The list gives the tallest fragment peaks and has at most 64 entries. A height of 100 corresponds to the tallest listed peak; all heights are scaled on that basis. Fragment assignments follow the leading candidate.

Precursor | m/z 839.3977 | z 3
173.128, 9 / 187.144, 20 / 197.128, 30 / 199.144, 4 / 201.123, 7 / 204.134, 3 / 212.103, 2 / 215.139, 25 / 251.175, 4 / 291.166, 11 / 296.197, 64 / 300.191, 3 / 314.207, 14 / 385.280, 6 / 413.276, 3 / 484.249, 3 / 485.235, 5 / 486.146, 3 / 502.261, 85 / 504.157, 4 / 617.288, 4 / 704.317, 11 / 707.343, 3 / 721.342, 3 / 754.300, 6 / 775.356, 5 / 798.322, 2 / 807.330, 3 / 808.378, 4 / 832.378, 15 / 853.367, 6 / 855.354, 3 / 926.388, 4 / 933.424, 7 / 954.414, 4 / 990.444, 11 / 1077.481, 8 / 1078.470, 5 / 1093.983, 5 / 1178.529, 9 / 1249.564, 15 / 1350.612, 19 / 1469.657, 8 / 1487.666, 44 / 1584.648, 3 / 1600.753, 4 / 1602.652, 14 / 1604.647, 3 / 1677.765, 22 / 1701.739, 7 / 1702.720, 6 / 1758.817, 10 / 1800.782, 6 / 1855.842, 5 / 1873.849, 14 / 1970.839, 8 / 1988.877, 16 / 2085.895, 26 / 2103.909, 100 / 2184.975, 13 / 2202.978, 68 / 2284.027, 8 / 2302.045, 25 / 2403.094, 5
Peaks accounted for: 173.128 = internal-TV-28, 187.144 = a2, 197.128 = b2-18, 199.144 = internal-VV, 201.123 = internal-TV, 204.134 = y2, 212.103 = internal-PN, 215.139 = b2, 291.166 = y3, 296.197 = b3-18, 300.191 = internal-TVV, 314.207 = b3, 385.280 = a4, 413.276 = b4, 484.249 = y5-18, 485.235 = y5-17, 502.261 = y5, 617.288 = y6, 704.317 = y7, 775.356 = y8, 832.378 = y9, 933.424 = y10, 990.444 = y11, 1077.481 = y12, 1178.529 = y13, 1249.564 = y14, 1350.612 = y15, 1469.657 = y16-18, 1487.666 = y16, 1600.753 = y17, 1758.817 = y19, 1855.842 = y20-18, 1873.849 = y20, 1988.877 = y21, 2085.895 = y22-18, 2103.909 = y22, 2184.975 = y23-18, 2202.978 = y23, 2284.027 = y24-18, 2302.045 = y24, 2403.094 = y25
Likeliest peptide: LTVVN(+0.98)DDSAIHTATSGTGASDPNSGK
Confidence in the match: good
Lower-ranked matches: LTVVNDDSAIHTATSGTGASDPNSGK picked at isotope +1 [speculative]
The 1 Da shift has two readings: isotope or deamidation.
Mods: deamidation on N5 | Elemental formula: C102H166N30O44 | Calculated monoisotopic mass: 2515.1674 Da | Error: +1.5 ppm | Bonds covered: 22 of 25 | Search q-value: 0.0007 | Precursor neutral mass: 2515.171 Da

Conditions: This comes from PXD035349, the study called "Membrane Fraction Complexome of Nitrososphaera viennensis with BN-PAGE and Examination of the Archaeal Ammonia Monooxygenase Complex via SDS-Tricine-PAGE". The sample material stems from Nitrososphaera viennensis EN76. Conditions of this sample: strain: EN76; material: membrane fraction; medium: freshwater medium with ammonium chloride and pyruvate; setting: continuous bioreactor culture; extract: n-dodecyl-beta-D-maltoside solubilised membrane proteins, gel bands. Protein cleavage by trypsin. The experiment used Q Exactive HF as its mass spectrometer. Multiply charged fragments may be listed at their singly charged m/z, since the data were charge-deconvoluted.